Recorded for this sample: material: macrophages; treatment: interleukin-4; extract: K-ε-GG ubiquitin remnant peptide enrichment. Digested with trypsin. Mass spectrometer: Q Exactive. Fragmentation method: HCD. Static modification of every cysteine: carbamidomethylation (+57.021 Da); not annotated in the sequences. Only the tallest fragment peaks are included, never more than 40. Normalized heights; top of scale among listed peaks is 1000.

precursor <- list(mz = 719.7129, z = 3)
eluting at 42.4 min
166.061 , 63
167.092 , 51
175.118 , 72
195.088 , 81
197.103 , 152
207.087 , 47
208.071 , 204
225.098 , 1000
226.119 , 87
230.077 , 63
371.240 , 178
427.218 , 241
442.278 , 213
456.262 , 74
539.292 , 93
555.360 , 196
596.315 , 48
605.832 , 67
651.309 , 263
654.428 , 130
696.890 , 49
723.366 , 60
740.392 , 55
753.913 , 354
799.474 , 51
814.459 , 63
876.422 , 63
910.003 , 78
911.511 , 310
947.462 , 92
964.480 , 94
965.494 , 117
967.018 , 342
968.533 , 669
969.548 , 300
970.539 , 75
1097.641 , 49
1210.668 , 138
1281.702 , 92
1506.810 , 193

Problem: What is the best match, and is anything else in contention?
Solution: SHPSLEPQAK[GG]GPCVIAPVR
Estimated probability: 99%

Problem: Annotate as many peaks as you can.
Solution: 225.098: b2; 968.533: y9; 753.913: y13^2+; 967.018: y17^2+; 911.511: y8; 651.309: b6; 427.218: internal-PSLE; 442.278: y4; 555.360: y5; 1506.810: y13; 371.240: y3; 197.103: a2; 1210.668: y10; 654.428: y6; 539.292: internal-PQAK[GG]; 1281.702: y11; 947.462: b9; 226.119: internal-PQ; 456.262: y8^2+; 175.118: y1; 605.832: y10^2+; 814.459: y7; 876.422: b8; 596.315: internal-PQAK[GG]G; 207.087: b2-H2O

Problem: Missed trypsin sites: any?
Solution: Count: 0.